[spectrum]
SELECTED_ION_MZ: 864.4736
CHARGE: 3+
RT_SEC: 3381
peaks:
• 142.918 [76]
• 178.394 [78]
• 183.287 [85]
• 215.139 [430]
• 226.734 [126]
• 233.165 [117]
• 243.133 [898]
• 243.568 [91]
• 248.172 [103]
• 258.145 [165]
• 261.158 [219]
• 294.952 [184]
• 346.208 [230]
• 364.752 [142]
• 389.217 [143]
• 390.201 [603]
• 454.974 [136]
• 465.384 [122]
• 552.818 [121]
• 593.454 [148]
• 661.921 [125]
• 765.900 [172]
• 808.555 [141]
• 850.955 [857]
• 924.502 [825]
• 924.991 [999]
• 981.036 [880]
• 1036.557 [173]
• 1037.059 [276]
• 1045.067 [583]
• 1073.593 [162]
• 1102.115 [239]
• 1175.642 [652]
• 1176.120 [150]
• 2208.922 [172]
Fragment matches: 346.21 = y3 | 765.90 = y13++ | 850.96 = y15++ | 924.50 = y16++ | 981.04 = y17++ | 1045.07 = y18++ | 243.13 = b2 | 390.20 = b3 | 258.15 = y2-NH3 | 1036.56 = y18-NH3++ | 215.14 = a2 | 233.17 = internal FL-CO | 261.16 = internal FL | 389.22 = internal FLQ | 1037.06 = y18-NH3++ iso1
Leading candidate: LEFLQLFGLTTQQQKEELVAQK (confidence 90%)
Mods: none | Molecular formula: C118H191N29O36 | Theoretical neutral mass: 2590.4007 Da | Explained intensity: 62% | Taxon: Homo sapiens | Residues the ladder does not order: L1-E2, G8-L9, T10-V19, A20-K22

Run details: Organism: Homo sapiens. Digestion of the proteins employed trypsin. Fragmentation used: HCD.